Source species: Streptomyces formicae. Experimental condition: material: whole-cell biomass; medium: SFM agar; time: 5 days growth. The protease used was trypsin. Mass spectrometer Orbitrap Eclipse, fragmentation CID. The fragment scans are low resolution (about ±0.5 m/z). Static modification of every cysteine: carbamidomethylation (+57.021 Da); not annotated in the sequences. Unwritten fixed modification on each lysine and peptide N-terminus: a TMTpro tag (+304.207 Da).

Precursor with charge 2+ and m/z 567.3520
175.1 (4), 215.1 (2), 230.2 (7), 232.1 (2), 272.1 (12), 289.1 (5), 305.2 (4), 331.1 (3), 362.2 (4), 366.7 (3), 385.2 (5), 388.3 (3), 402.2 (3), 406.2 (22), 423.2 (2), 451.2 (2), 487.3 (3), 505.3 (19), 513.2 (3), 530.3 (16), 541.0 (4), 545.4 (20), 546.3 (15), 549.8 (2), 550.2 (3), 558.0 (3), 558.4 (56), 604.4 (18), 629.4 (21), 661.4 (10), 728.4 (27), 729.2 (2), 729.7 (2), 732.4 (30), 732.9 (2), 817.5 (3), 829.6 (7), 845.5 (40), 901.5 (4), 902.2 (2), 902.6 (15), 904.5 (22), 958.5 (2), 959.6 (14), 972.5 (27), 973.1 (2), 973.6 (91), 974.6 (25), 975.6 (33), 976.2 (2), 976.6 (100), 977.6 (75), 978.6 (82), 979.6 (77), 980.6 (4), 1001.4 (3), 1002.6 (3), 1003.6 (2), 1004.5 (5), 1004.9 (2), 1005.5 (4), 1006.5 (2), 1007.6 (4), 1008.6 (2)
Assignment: TVVGAIGGR
Match confidence: 99%
Modified residues: only the fixed ones; Formula: C43[13C]7H89N13[15N]2O14; Calculated mass: 1132.6889 Da; Matched intensity: 33%; Bonds covered: 8 of 8; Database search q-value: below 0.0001; Measured neutral mass: 1132.689 Da; Stretches of unproven order: none
What each peak is:
175.1: y1
215.1: y2-NH3
232.1: y2
272.1: y3-NH3
289.1: y3
385.2: y4-NH3
402.2: y4
406.2: b1
487.3: b2-H2O
505.3: b2
513.2: y6-NH3
530.3: y6
558.4: prec-H2O^2
604.4: b3
629.4: y7
661.4: b4
728.4: y8
729.2: y8 iso1
732.4: b5
817.5: a6
845.5: b6
902.6: b7
959.6: b8